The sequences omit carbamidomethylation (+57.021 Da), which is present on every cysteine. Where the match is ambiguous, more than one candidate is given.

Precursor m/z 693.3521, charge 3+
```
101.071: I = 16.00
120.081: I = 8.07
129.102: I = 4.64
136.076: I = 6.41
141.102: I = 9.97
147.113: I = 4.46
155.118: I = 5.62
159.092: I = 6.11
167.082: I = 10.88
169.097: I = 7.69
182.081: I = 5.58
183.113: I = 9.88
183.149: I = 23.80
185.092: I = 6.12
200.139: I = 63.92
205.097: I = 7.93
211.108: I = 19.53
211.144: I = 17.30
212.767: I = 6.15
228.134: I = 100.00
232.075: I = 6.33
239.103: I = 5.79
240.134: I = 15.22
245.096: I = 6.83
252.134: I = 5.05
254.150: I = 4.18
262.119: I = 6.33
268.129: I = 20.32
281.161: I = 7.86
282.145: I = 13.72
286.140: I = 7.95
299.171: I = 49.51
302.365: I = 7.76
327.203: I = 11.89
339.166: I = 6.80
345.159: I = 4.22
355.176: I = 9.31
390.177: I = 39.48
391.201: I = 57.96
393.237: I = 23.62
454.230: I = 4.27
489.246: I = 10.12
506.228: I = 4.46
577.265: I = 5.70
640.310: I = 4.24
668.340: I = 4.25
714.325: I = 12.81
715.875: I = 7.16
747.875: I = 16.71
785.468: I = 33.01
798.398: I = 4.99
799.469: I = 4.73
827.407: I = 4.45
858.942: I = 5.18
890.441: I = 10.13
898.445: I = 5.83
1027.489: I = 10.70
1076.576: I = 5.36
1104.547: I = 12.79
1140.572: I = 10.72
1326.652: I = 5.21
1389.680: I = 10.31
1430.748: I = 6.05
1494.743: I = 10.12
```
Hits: {"NLAPSTPAWLEAIHADPM[Oxidation]K": 0.99}
PTMs: oxidation on M18
Elemental formula: C93H144N24O28S
Calculated monoisotopic mass: 2077.0303 Da
Matched intensity: 64%
Cleavages seen: 14 of 18
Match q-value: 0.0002
Taxon: Legionella pneumophila
Assigned peaks:
m/z 129.102: y1-H2O
m/z 141.102: AP-CO internal
m/z 147.113: y1
m/z 159.092: immonium W
m/z 167.082: PS-H2O internal
m/z 169.097: AP internal
m/z 185.092: PS internal
m/z 200.139: a2
m/z 211.108: b2-NH3
m/z 228.134: b2
m/z 245.096: PM[Oxidation] internal
m/z 268.129: PST-H2O internal
m/z 281.161: b3-H2O
m/z 282.145: b3-NH3
m/z 286.140: PST internal
m/z 299.171: b3
m/z 327.203: y3-CH4SO
m/z 355.176: PAW internal
m/z 391.201: y3
m/z 454.230: PSTPA internal
m/z 506.228: y4
m/z 577.265: y5
m/z 640.310: PSTPAW internal
m/z 668.340: PAWLEA internal
m/z 714.325: y6
m/z 715.875: y13-CH4SO 2+
m/z 747.875: y13 2+
m/z 798.398: y14 2+
m/z 827.407: y7
m/z 890.441: y16 2+
m/z 898.445: y8
m/z 1027.489: y9
m/z 1076.576: y10-CH4SO
m/z 1140.572: y10
m/z 1326.652: y11
m/z 1430.748: y13-CH4SO
m/z 1494.743: y13

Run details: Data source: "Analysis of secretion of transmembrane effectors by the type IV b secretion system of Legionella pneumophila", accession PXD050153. Origin (species): Legionella pneumophila. The proteins underwent trypsin digestion. Precursors were fragmented using HCD; instrument: Q Exactive.